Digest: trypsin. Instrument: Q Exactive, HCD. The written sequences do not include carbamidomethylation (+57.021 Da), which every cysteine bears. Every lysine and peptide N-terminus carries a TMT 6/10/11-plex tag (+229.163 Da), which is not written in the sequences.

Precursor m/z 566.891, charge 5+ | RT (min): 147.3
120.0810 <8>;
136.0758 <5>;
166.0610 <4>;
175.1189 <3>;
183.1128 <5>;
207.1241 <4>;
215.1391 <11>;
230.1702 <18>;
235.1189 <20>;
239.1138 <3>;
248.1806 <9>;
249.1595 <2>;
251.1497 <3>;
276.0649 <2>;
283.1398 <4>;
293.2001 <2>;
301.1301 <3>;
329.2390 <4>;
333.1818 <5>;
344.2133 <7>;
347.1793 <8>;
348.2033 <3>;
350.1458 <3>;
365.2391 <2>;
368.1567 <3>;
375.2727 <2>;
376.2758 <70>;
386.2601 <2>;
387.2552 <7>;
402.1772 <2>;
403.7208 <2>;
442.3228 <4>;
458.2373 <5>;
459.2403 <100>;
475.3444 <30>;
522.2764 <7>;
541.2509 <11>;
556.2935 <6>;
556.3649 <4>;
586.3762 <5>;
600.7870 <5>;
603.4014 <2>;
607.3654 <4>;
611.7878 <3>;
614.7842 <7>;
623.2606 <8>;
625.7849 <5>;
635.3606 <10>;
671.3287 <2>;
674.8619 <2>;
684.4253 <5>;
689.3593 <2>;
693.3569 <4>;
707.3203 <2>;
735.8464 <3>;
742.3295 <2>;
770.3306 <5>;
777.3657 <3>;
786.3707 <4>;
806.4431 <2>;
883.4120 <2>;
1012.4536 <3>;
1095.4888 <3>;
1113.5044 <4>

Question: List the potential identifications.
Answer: NDPHLCDFIETHYLNEQVK
Confidence in the match: confident, 99%

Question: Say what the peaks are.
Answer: 120.0810 [F immonium]; 136.0758 [Y immonium]; 207.1241 [int. PH-CO]; 230.1702 [whole tag]; 235.1189 [int. PH]; 239.1138 [int. TH]; 251.1497 [int. HL]; 276.0649 [int. CD]; 301.1301 [int. HY]; 344.2133 [b1]; 347.1793 [b4++]; 348.2033 [int. PHL]; 350.1458 [int. DPH]; 368.1567 [int. ETH]; 376.2758 [y1]; 402.1772 [int. THY]; 403.7208 [b5++]; 459.2403 [b2]; 475.3444 [y2]; 541.2509 [b7++]; 556.2935 [b3]; 586.3762 [y3-NH3]; 603.4014 [y3]; 614.7842 [b8++]; 623.2606 [int. PHLCD]; 671.3287 [b9++]; 693.3569 [b4]; 735.8464 [b10++]; 770.3306 [int. PHLCDF]; 777.3657 [b11-H2O++]; 786.3707 [b11++]; 806.4431 [b5]